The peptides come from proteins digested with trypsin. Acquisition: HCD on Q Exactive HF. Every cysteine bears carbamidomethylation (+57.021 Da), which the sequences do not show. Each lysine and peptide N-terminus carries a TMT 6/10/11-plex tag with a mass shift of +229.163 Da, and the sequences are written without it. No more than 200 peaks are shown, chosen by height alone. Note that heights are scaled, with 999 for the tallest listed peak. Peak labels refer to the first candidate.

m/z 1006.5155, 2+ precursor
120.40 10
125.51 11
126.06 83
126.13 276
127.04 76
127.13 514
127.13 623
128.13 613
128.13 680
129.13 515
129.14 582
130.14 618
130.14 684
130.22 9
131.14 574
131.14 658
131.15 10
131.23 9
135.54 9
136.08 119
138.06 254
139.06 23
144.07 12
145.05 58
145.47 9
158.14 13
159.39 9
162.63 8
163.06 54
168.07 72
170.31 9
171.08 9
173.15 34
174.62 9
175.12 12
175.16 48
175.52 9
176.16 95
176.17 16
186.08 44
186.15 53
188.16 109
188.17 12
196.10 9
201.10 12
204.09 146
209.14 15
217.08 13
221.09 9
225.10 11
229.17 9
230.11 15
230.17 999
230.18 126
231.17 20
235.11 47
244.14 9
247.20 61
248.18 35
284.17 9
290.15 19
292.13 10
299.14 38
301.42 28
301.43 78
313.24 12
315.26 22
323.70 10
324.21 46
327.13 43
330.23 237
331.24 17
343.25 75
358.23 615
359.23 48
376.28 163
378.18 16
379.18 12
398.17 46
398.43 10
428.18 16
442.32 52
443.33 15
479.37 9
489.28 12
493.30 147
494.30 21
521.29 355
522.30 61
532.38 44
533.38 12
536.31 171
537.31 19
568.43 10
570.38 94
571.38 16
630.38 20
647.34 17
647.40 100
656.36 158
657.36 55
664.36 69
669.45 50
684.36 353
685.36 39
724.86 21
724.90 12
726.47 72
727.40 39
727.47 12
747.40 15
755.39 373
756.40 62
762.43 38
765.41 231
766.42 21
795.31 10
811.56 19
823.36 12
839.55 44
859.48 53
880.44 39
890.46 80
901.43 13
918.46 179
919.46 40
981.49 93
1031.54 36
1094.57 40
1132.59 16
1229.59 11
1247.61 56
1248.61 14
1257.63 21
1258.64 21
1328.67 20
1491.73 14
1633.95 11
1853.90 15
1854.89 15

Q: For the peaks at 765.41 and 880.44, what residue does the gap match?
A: Measured gap 115.03 versus residue mass 115.03: a match to aspartate (D).

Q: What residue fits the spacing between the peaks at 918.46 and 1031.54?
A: For a gap of 113.08, the match is leucine or isoleucine (L/I), with residue mass 113.08.

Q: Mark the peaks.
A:
| m/z | ion |
|---|---|
| 376.28 | y1 +K |
| 536.31 | y2 +C |
| 664.36 | y3 +Q |
| 765.41 | y4 +T |
| 880.44 | y5 +D |
| 981.49 | y6 +T |
| 1094.57 | y7 +L |
| 1257.63 | y8 +Y |
| 1328.67 | y9 +A |
| 1491.73 | y10 +Y |
| 358.23 | b1 +Q |
| 521.29 | b2 +Y |
| 684.36 | b3 +Y |
| 755.39 | b4 +A |
| 918.46 | b5 +Y |
| 1031.54 | b6 +L |
| 1132.59 | b7 +T |
| 1247.61 | b8 +D |
| 647.34 | y3-NH3 |
| 747.40 | y4-H2O |
| 901.43 | b5-NH3 |
| 1229.59 | b8-H2O |
| 330.23 | a1 |
| 493.30 | a2 |
| 656.36 | a3 |
| 727.40 | a4 |
| 890.46 | a5 |
| 217.08 | int(TD) |
| 230.11 | int(TQ) |
| 235.11 | int(YA) |
| 299.14 | int(YY-CO) |
| 327.13 | int(YY) |
| 398.17 | int(YYA) |
| 136.08 | Imm-Y |
| 230.17 | intact tag |
| 126.13 | reporter |
| 127.13 | reporter |
| 127.13 | reporter |
| 128.13 | reporter |
| 128.13 | reporter |
| 129.13 | reporter |
| 129.14 | reporter |
| 130.14 | reporter |
| 130.14 | reporter |
| 131.14 | reporter |
| 131.14 | reporter |
| 131.15 | reporter |
| 231.17 | intact tag 13C |
| 331.24 | a1 13C |
| 359.23 | b1 13C |
| 494.30 | a2 13C |
| 522.30 | b2 13C |
| 537.31 | y2 13C |
| 657.36 | a3 13C |
| 685.36 | b3 13C |
| 756.40 | b4 13C |
| 766.42 | y4 13C |
| 919.46 | b5 13C |
| 1248.61 | b8 13C |
| 1258.64 | y8 13C |

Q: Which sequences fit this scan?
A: QYYAYLTDTQCK
Est. probability: 0.99
Other contenders: none in contention